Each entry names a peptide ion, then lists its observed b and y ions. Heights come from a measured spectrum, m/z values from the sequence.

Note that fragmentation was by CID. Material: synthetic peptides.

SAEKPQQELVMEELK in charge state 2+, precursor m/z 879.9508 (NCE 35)
260.197	16	y2
288.119	27	b3
385.196	4	b7++
389.239	37	y3
416.214	39	b4
431.241	5	y7++
495.762	8	y8++
506.259	6	b9++
513.267	22	b5
518.282	79	y4
555.793	3	b10++
621.313	13	b11++
641.325	18	b6
649.323	126	y5
672.347	71	y11++
736.395	257	y12++
748.391	90	y6
750.356	36	b13++
769.384	28	b7
800.916	89	y13++
806.898	22	b14++
836.435	112	y14++
861.475	231	y7
898.427	30	b8
990.518	62	y8
1011.511	67	b9
1110.579	129	b10
1118.576	58	y9
1241.620	133	b11
1246.635	23	y10
1343.688	999	y11
1370.662	58	b12
1471.782	8	y12
1499.705	126	b13
1600.825	6	y13
1612.789	40	b14

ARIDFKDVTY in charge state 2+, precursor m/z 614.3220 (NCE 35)
182.081	71	y1
228.146	69	b2
283.129	546	y2
302.166	7	b5++
313.163	8	y5++
341.230	55	b3
366.214	47	b6++
382.197	46	y3
423.727	440	b7++
444.211	185	y7++
456.257	999	b4
473.261	737	b8++
497.224	34	y4
500.753	186	y8++
523.785	531	b9++
603.325	386	b5
625.319	45	y5
731.420	504	b6
772.388	411	y6
846.447	563	b7
887.415	27	y7
945.515	905	b8
1000.499	58	y8
1046.563	27	b9

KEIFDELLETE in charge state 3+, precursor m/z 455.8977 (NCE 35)
148.060	169	y1
186.118	6	b3++
249.108	9	y2
258.145	27	b2
317.166	6	b5++
371.229	146	b3
378.151	15	y3
381.687	375	b6++
438.229	202	b7++
491.235	13	y4
494.771	3	b8++
518.297	18	b4
559.292	19	b9++
604.319	87	y5
609.816	999	b10++
633.324	36	b5
733.361	1	y6
762.367	74	b6
848.388	1	y7
875.451	1	b7
995.457	1	y8
1108.541	3	y9
1117.578	1	b9

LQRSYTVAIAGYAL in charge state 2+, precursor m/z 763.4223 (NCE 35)
242.150	8	b2
366.202	49	y3
398.251	26	b3
423.224	68	y4
485.283	12	b4
494.261	332	y5
516.795	38	b9++
552.314	55	b10++
580.825	300	b11++
607.345	222	y6
648.346	325	b5
662.356	522	b12++
678.382	268	y7
697.875	765	b13++
706.880	72	y13++
749.394	73	b6
777.451	35	y8
848.462	403	b7
878.498	53	y9
919.500	219	b8
1032.584	999	b9
1041.562	14	y10
1103.621	457	b10
1128.594	16	y11
1160.642	189	b11
1284.695	34	y12
1323.706	53	b12
1394.743	7	b13

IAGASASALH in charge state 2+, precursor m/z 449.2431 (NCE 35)
156.077	22	y1
185.128	257	b2
242.150	85	b3
269.161	21	y2
293.153	5	y6++
313.187	160	b4
328.672	4	y7++
340.198	37	y3
357.182	14	y8++
392.701	35	y9++
400.219	39	b5
427.230	125	y4
471.256	42	b6
498.267	169	y5
558.288	15	b7
585.299	491	y6
629.325	7	b8
656.336	56	y7
713.358	999	y8
742.409	13	b9
784.395	168	y9

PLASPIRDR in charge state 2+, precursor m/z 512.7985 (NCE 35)
175.119	331	y1
211.144	122	b2
280.169	8	y4++
282.181	71	b3
290.146	39	y2
328.696	26	y5++
368.229	9	b7++
369.213	69	b4
372.212	67	y6++
407.730	167	y7++
425.743	18	b8++
446.247	8	y3
464.272	110	y8++
466.266	14	b5
559.331	6	y4
579.350	12	b6
656.384	93	y5
735.451	49	b7
743.416	46	y6
814.453	79	y7
850.478	999	b8
927.537	11	y8

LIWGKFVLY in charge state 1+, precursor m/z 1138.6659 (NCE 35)
413.255	20	b3
470.276	54	b4
541.302	4	y4
598.371	85	b5
669.397	27	y5
726.419	56	y6
745.440	186	b6
844.508	684	b7
912.498	199	y7
957.592	999	b8
1025.582	8	y8

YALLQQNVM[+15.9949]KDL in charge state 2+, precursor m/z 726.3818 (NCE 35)
235.108	34	b2
247.129	6	y2
348.192	68	b3
368.189	1	y6++
375.224	75	y3
432.218	1	y7++
461.276	38	b4
496.247	4	y8++
522.259	80	y4
552.790	20	y9++
589.334	51	b5
603.321	22	b10++
609.332	80	y10++
621.328	47	y5
644.850	11	y11++
660.834	999	b11++
717.393	179	b6
735.371	27	y6
831.436	18	b7
863.429	61	y7
930.504	69	b8
991.488	94	y8
1077.540	116	b9
1104.572	66	y9
1205.635	12	b10
1217.656	20	y10
1288.693	1	y11
1320.662	11	b11